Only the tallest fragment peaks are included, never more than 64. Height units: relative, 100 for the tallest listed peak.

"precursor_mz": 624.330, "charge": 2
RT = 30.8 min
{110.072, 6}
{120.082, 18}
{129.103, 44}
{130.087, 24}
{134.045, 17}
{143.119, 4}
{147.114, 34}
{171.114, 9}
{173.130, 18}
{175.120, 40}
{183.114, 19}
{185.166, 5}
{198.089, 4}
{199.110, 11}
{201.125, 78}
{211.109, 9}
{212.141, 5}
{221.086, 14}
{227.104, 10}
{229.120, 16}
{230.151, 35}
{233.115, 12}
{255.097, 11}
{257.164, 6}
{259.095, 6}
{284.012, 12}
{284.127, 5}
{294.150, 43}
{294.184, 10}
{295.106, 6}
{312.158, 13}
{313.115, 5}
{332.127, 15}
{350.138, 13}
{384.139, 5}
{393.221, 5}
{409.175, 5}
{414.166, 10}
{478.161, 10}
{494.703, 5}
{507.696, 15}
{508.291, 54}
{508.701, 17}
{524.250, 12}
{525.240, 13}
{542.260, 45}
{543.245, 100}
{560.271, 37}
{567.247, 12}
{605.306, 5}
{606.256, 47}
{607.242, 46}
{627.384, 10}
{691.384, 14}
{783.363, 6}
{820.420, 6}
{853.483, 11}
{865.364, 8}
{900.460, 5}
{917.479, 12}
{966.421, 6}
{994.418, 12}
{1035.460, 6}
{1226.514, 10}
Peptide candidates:
1. EVTPEGLQM[+15.9949]VK isolated at M+1 | 85%
PTMs: oxidation on M9
Monoisotopic mass: 1245.6275 Da
Explained intensity: 25%
Precursor neutral mass: 1246.645 Da (M+1 peak)
Stretches of unproven order: E1-V2, G6-Q8, M9-V10
Fragment matches:
147.114 y1
393.221 y3
691.384 y6
820.420 y7
917.479 y8
229.120 b2
129.103 y1-H2O
130.087 y1-NH3
627.384 y6-CH4SO
853.483 y8-CH4SO
900.460 y8-NH3
211.109 b2-H2O
312.158 b3-H2O
201.125 a2

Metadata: Taxonomy: Homo sapiens. The fragmentation method was HCD.